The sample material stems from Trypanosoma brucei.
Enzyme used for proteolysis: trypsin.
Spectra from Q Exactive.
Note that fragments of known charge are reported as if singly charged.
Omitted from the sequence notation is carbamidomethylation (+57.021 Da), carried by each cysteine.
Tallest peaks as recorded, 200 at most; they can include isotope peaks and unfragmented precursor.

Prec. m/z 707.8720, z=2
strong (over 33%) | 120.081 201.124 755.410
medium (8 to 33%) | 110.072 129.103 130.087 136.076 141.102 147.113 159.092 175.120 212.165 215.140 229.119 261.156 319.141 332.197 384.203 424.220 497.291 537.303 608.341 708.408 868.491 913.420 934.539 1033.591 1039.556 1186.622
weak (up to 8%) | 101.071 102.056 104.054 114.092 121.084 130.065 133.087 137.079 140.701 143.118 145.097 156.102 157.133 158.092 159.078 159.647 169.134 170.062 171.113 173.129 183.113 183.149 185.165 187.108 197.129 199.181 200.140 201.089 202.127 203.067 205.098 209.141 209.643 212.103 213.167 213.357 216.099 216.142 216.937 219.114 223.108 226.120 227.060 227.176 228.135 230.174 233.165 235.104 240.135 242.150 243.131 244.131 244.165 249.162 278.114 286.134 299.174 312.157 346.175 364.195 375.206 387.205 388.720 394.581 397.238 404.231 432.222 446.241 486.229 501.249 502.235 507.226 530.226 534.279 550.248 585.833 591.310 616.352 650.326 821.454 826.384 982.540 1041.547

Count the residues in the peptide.
Number of residues: 12.

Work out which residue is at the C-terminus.
Lysine, symbol K.

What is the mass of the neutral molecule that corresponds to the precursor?
Neutral mass = 2 × (m/z − 1.00728) = 1413.729 Da.

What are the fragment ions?
147.113,y1
261.156,y2
424.220,y3
537.303,y4
608.341,y5
755.410,y6
868.491,y7
982.540,y8
1039.556,y9
1186.622,y10
229.119,b2
129.103,y1-H2O
130.087,y1-NH3
244.131,y2-NH3
591.310,y5-NH3
530.226,b5-NH3
201.124,a2
200.140,internal NI-CO
205.098,internal FG
219.114,internal FA
228.135,internal NI
278.114,internal YN
319.141,internal FGN
332.197,internal IFA
375.206,internal NIF
432.222,internal IFGN
446.241,internal NIFA
120.081,imm(F)
136.076,imm(Y)
121.084,imm(F) M+1
137.079,imm(Y) M+1
202.127,a2 M+1

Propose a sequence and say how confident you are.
{"DIFGNIFALYNK": "confident, 99%"}

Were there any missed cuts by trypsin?
Missed cleavages: none.